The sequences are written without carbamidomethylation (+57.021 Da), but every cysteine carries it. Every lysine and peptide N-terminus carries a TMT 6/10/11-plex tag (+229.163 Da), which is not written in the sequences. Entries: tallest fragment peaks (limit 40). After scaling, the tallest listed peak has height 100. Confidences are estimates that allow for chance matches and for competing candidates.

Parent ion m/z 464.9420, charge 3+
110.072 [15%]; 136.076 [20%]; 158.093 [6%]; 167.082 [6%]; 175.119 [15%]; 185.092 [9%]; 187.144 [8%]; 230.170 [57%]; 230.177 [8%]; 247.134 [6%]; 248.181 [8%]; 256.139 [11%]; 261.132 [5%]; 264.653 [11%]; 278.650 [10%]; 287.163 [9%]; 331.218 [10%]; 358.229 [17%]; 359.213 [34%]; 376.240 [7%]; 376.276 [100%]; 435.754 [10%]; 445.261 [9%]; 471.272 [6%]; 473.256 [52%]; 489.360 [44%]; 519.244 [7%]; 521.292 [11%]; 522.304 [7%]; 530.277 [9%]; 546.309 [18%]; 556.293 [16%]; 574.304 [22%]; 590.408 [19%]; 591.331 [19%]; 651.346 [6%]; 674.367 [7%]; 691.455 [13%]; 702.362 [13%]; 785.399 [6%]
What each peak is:
376.276,y1 +K
489.360,y2 +I
590.408,y3 +T
691.455,y4 +T
359.213,b1 +E
473.256,b2 +N
574.304,b3 +T
702.362,b4 +Q
556.293,b3-H2O
785.399,b5-H2O
331.218,a1
445.261,a2
546.309,a3
674.367,a4
230.170,intact tag
Ranking: {"ENTQTTIK": "99%"}
Elemental formula: C54[13C]8H107N13[15N]2O20
Mass error: +1.1 ppm
Backbone bonds with an ion: 7 of 7
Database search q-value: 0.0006
From protein: Heterogeneous nuclear ribonucleoprotein K (HNRNPK, P61978)
Position in protein: 172-179
Species: Homo sapiens

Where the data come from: Species of origin: Homo sapiens. Sample conditions: run type: fraction series; material: cells; fraction: 4. Proteolysis was carried out with trypsin. The peptide ions were fragmented by HCD; the mass spectrometer was Q Exactive HF.